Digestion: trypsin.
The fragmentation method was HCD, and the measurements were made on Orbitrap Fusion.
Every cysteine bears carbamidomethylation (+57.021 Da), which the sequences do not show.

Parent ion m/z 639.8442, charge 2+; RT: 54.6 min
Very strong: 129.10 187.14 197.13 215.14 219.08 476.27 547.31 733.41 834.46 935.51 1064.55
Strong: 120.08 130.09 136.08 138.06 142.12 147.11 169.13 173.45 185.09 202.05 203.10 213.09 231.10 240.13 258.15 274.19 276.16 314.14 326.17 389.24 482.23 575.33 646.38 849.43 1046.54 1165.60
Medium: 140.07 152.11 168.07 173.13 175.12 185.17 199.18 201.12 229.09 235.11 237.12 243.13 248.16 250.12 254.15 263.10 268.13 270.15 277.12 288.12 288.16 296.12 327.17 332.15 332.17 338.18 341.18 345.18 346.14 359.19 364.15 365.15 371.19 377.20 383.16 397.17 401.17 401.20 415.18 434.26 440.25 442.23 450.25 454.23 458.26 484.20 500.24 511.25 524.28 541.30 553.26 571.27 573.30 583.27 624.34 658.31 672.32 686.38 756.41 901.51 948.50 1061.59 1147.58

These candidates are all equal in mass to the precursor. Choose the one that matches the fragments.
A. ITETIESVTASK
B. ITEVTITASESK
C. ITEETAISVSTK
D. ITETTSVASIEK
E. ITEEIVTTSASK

Option D. Match counts for b and y ions: 6 for A, 5 for B, 7 for C, 12 for D and 5 for E.

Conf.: 99%
Fragment matches: 129.10 -> y1-H2O, 130.09 -> y1-NH3, 147.11 -> y1, 173.13 -> int. SI-CO, 185.09 -> int. TT-H2O, 187.14 -> a2, 197.13 -> b2-H2O, 201.12 -> int. SI, 203.10 -> int. TT, 213.09 -> int. TE-H2O, 215.14 -> b2, 231.10 -> int. TE, 243.13 -> int. IE, 258.15 -> y2-H2O, 270.15 -> int. TSV-H2O, 276.16 -> y2, 288.16 -> int. TSV, 314.14 -> int. TET-H2O, 326.17 -> b3-H2O, 332.15 -> int. TET, 345.18 -> int. SVAS, 359.19 -> int. TSVA, 389.24 -> y3, 401.20 -> int. ASIE, 458.26 -> y4-H2O, 476.27 -> y4, 547.31 -> y5, 646.38 -> y6, 733.41 -> y7, 834.46 -> y8, 935.51 -> y9, 1046.54 -> y10-H2O, 1064.55 -> y10, 1147.58 -> y11-H2O, 1165.60 -> y11